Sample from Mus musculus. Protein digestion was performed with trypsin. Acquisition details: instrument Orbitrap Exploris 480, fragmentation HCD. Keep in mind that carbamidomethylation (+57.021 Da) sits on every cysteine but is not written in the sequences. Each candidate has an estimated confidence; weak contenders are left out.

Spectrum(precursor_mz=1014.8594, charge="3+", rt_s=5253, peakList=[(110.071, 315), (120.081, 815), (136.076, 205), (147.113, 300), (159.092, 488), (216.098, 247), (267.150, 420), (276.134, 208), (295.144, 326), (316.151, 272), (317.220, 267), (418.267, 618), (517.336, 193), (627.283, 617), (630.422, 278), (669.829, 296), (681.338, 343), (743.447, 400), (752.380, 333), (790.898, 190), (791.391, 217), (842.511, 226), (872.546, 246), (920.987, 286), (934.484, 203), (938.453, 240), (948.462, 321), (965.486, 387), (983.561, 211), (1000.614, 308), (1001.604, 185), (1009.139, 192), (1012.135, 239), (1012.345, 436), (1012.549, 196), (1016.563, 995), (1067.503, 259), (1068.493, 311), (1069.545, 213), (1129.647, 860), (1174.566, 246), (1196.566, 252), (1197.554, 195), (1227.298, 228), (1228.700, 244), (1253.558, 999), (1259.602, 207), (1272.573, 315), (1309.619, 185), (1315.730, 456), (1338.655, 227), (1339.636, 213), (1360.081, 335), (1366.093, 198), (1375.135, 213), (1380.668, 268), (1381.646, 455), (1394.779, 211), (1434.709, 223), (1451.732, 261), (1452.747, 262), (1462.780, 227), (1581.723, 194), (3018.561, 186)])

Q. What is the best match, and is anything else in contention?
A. QFAPIHAEAPEFIEM(ox)SVEQEILVTGIK
ID confidence: 0.99

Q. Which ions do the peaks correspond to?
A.
y10	1129.647
F immonium	120.081
y4	418.267
y12	1315.730
b9	965.486
b9-NH3	948.462
H immonium	110.071
y9	1000.614
y1	147.113
b12(2+)	669.829
y6	630.422
int(SVE)	316.151
y3	317.220
b13 iso1	1452.747
b13	1451.732
y8	872.546
b11-NH3	1174.566
y11	1228.700
b12	1338.655
y13	1462.780
b13-NH3	1434.709
y9-NH3	983.561
b2	276.134
y5	517.336
b14(2+)	790.898
Probable second peptide in the scan: FFETCDLDNDKYIALEEWAGCFGIK/3 at m/z 1014.46, with b2 295.144, y6 681.338, y7 752.380, y8 938.453, y9 1067.503, y11 1309.619, y12 1380.668